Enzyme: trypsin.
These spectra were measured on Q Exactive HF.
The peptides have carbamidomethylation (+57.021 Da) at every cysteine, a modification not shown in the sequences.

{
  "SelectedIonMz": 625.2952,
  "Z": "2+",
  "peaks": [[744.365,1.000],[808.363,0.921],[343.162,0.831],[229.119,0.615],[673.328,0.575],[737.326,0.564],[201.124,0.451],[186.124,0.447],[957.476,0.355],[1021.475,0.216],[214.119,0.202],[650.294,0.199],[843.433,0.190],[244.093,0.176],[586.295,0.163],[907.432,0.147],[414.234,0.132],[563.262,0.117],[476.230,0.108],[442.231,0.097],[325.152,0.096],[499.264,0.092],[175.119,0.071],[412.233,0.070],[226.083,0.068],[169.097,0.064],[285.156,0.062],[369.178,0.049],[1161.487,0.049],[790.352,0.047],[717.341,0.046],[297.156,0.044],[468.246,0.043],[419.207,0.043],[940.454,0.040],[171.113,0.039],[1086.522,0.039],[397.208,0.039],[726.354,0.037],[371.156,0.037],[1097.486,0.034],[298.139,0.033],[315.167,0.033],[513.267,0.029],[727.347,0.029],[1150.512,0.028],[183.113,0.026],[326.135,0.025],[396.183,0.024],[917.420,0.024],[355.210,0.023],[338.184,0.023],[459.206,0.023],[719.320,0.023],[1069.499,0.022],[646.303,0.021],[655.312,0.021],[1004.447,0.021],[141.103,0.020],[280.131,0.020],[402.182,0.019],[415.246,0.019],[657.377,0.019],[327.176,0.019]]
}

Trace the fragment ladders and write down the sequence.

Precursor m/z 625.2952 at 2+ works out to 1248.576 Da neutral mass.

y ladder from the C-terminus, baseline water + proton = 19.018:
y1 175.119: +156.101 = R
y3 419.207: +244.088 = a gap consistent with D + E, or M(+15.99) + P
y4 476.230: +57.023 = G
y5 563.262: +87.032 = S
y6 650.294: +87.032 = S
y7 737.326: +87.032 = S
y8 808.363: +71.037 = A
y9 907.432: +99.069 = V
y10 1021.475: +114.043 = N
y11 1150.512: +129.037 = E
Remaining mass between the last y ion and MH+: 99.07 = V

The b series is read from the N-terminus and starts from a proton (1.007):
b2 229.119: +228.112 = a gap consistent with D + L/I, or E + V, or M + P
b3 343.162: +114.043 = N
b4 442.231: +99.069 = V
b5 513.267: +71.036 = A

Sequence with mass gaps: VENVASSSG(244.088 Da)R.

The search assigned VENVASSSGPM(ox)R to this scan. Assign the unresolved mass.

PM(ox) accounts for the 244.088 gap (calc. 244.088).
Total: 1248.577 Da calculated, 1248.576 Da from the precursor.

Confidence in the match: 99%
What each peak is:
- internal-VA, 171.113
- y1, 175.119
- internal-NV-CO, 186.124
- a2, 201.124
- internal-NV, 214.119
- internal-EN-H2O, 226.083
- b2, 229.119
- internal-EN, 244.093
- internal-NVA, 285.156
- a3, 315.167
- b3-H2O, 325.152
- b3-NH3, 326.135
- b3, 343.162
- y3-CH4SO, 355.210
- y3-NH3, 402.182
- y4-CH4SO, 412.233
- a4, 414.234
- y3, 419.207
- b4, 442.231
- y4-NH3, 459.206
- y4, 476.230
- y5-CH4SO, 499.264
- b5, 513.267
- y5, 563.262
- y6-CH4SO, 586.295
- y6, 650.294
- y7-CH4SO, 673.328
- y7-H2O, 719.320
- y7, 737.326
- y8-CH4SO, 744.365
- y8-H2O, 790.352
- y8, 808.363
- y9-CH4SO, 843.433
- y9, 907.432
- y10-CH4SO, 957.476
- y10-NH3, 1004.447
- y10, 1021.475
- y11-CH4SO, 1086.522
- y11, 1150.512